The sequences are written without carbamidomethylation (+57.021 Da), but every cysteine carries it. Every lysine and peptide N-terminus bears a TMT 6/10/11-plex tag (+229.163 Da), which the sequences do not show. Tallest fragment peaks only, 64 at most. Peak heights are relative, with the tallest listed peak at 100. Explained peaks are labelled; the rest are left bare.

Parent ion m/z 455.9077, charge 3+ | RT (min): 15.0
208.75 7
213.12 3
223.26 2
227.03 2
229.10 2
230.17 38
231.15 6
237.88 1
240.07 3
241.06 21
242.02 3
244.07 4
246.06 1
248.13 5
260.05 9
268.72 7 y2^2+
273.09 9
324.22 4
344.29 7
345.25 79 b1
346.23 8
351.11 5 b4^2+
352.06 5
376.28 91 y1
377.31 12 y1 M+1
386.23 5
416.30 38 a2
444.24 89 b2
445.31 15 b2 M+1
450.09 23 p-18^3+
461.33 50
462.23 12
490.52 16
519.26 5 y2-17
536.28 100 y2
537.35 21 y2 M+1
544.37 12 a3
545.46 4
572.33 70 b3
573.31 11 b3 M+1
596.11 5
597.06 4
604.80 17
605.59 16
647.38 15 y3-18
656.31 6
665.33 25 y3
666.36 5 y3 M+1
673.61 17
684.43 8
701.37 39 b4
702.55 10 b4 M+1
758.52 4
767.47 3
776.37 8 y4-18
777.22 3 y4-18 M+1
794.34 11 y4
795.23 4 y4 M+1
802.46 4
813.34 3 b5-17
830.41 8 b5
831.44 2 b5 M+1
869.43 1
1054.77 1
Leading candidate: DVQEECK - 99%
Calculated monoisotopic mass: 1364.7012 Da
Matched intensity: 69%
Cleavages seen: 6 of 6
Neutral mass: 1364.701 Da
Residues the ladder does not order: none

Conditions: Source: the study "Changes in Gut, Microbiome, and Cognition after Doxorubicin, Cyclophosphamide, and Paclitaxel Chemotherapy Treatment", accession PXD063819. Organism(s): Mus musculus. Enzyme used for proteolysis: trypsin. Spectrometer: Orbitrap Eclipse. Fragments were measured at unit resolution, so match them within 0.5 m/z.